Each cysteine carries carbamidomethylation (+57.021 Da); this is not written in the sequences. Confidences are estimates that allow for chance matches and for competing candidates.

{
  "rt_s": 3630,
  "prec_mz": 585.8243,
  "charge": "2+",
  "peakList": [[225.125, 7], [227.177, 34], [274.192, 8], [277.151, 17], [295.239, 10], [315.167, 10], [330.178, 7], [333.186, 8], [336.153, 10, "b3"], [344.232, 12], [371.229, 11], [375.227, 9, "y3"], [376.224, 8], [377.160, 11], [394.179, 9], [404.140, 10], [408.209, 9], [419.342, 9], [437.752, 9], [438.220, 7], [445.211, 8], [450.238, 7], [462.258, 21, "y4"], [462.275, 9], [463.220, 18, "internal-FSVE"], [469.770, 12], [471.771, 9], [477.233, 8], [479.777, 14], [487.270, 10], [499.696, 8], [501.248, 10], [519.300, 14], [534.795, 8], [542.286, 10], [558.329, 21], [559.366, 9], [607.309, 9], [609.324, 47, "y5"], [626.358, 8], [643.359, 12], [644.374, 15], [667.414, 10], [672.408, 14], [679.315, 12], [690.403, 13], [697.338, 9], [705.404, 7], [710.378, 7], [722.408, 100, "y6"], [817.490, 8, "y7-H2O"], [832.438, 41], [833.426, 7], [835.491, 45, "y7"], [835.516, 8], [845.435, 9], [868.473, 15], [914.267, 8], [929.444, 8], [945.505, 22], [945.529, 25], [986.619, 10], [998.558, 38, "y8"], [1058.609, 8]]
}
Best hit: TAYILFSVEK (confidence 99%)
PTMs: none | Calculated mass: 1169.6332 Da | Bond coverage: 6 of 9

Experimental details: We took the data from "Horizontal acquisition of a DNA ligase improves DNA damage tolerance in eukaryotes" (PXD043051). The sample was obtained from Adineta vaga. Sample details: material: whole animal soluble protein extract. enzyme=trypsin. Spectrometer: timsTOF Pro.